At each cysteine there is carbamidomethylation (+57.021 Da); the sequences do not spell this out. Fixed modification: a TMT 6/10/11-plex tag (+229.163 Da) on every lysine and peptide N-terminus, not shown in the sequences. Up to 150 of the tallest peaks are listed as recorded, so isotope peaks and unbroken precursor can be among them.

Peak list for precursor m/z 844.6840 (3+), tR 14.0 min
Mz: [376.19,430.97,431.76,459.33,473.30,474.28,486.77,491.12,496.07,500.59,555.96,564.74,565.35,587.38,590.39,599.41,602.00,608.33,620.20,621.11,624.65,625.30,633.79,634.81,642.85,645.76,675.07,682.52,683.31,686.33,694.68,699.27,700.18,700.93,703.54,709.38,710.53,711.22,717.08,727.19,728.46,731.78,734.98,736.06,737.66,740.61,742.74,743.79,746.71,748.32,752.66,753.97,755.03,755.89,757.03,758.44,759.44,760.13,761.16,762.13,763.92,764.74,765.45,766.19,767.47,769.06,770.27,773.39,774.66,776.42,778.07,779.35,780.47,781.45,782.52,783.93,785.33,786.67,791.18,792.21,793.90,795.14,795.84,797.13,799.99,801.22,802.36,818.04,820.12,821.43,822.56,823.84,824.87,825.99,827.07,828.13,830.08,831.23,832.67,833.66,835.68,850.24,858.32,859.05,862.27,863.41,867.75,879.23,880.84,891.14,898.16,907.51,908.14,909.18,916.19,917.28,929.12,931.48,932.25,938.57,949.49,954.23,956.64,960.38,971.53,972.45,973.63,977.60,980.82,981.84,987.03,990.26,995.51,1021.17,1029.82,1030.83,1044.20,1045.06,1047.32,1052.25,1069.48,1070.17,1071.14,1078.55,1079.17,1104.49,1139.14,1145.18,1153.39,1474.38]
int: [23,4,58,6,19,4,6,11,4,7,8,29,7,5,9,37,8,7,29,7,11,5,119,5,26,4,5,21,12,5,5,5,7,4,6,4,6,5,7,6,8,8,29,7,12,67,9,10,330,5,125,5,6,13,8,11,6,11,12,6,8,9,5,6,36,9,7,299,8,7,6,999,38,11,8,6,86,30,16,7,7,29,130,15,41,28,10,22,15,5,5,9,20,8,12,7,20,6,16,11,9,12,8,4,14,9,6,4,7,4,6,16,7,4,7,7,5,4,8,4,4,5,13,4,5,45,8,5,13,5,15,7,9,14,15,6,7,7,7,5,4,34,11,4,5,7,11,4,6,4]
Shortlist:
1) KCDHES(ph)S(ph)PGT(ph)DEDK, probability 95%
Elemental formula: C86[13C]12H160N22[15N]3O44P3S | Calculated monoisotopic mass: 2531.0298 Da | Backbone bonds with an ion: 5 of 13 | Stretches of unproven order: K1-D3, S6-D11, E12-D13
Peak assignments: y1 = 376.19, y3 = 620.20, y10++ = 767.47, b3++ = 431.76, b5++ = 564.74, y5-H3PO4 = 818.04, y11-H3PO4++ = 786.67, b6-H3PO4++ = 599.41, b7-H3PO4++ = 682.52, y3 isotope = 621.11

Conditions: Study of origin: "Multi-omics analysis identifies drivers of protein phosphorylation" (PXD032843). Taxonomy: Mus musculus. Experimental condition: strain: Collaborative Cross strains (mixed in multiplex); material: liver; treatment: fasted 6 hours; extract: Fe-NTA phosphopeptide enrichment; multiplexed samples: male and female mice of 58 Collaborative Cross strains plus pooled reference. Enzyme: trypsin. Spectra were acquired by CID fragmentation. The fragment scans are low resolution (about ±0.5 m/z).